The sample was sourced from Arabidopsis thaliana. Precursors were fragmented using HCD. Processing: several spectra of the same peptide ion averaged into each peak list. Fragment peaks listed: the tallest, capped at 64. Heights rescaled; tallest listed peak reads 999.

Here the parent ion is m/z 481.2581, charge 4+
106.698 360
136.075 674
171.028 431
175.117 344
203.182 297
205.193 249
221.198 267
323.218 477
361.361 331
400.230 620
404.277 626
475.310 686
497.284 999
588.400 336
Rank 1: (+304.21)-VALVYGQM(+15.99)NEPPGAR 0.90
PTMs: an iTRAQ 8-plex tag on the N-terminus and oxidation on M8 | Molecular formula: C77[13C]7H136N23[15N]O25S | Calculated monoisotopic mass: 1921.0034 Da | Protein's organism: Arabidopsis thaliana | Residues whose order the peaks leave open: V4-E10, P12-A14
Peak labels: {"y1": 175.117, "y4": 400.230, "y5": 497.284, "b1": 404.277, "b2": 475.310, "b3": 588.400, "imm. Y": 136.075}